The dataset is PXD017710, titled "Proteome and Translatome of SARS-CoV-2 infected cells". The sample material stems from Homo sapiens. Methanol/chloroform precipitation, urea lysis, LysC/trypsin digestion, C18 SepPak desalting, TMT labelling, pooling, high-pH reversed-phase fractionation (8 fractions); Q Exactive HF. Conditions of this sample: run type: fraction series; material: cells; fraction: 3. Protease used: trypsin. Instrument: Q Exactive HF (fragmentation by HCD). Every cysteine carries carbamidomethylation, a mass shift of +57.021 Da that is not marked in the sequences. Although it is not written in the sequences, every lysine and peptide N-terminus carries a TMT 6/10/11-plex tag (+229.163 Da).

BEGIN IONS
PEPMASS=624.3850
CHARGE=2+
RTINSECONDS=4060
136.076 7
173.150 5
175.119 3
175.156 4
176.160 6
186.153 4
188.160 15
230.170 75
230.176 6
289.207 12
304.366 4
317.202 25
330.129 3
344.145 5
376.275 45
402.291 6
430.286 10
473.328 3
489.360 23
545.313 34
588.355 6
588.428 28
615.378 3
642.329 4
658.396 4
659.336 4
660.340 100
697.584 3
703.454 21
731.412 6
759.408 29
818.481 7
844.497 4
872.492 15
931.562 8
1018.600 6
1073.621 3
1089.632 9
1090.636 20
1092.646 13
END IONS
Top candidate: SLDDVIK 99%
Chemical formula: C50[13C]8H100N10[15N]2O17; Monoisotopic mass: 1246.7538 Da; Protein match: Aldehyde dehydrogenase 1A1 (ALDH1A1, P00352); Protein's organism: Homo sapiens; Stretches of unproven order: none
Peak labels: 660.340 -> b4, 230.170 -> tag ion, 376.275 -> y1, 545.313 -> b3, 759.408 -> b5, 588.428 -> y3, 317.202 -> b1, 489.360 -> y2, 703.454 -> y4, 872.492 -> b6, 289.207 -> a1, 430.286 -> b2, 931.562 -> y6, 818.481 -> y5, 402.291 -> a2, 731.412 -> a5, 344.145 -> internal LDD, 642.329 -> b4-H2O, 844.497 -> a6, 615.378 -> prec-H2O++, 330.129 -> internal DDV